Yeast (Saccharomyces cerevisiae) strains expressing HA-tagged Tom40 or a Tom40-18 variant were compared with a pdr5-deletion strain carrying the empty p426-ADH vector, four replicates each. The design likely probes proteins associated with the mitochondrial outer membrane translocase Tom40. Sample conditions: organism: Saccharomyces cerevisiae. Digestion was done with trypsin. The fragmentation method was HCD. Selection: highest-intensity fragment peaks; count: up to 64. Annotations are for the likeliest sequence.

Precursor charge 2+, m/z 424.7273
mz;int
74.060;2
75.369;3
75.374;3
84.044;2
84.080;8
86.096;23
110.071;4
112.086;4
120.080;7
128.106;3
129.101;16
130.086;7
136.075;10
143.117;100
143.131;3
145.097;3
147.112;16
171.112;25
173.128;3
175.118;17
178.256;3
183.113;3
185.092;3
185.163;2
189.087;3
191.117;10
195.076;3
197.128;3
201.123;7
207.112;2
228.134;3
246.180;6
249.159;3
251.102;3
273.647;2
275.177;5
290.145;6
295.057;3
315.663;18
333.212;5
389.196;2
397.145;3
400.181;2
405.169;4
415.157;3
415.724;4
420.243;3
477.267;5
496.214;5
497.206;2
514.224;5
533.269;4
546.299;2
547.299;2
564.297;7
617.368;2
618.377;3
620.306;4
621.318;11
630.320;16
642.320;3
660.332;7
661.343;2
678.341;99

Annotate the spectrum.
147.112: y1 +K
246.180: y2 +V
333.212: y3 +S
420.243: y4 +S
477.267: y5 +G
564.297: y6 +S
621.318: y7 +G
678.341: y8 +G
171.112: b2 +GL
228.134: b3 +G
129.101: y1-H2O
130.086: y1-NH3
273.647: y6-H2O 2+
660.332: y8-H2O
143.117: a2
415.724: precursor-H2O 2+
84.080: Imm-K-NH3
86.096: Imm-L/I

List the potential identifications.
GLGGSGSSVK
Assignment confidence: very strong

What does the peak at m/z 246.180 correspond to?
The ion y2 gives the peak at m/z 246.180; it corresponds to the last 2 residues (VK), charge 1+.

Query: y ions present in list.
y1, y2, y3, y4, y5, y6, y7 and y8.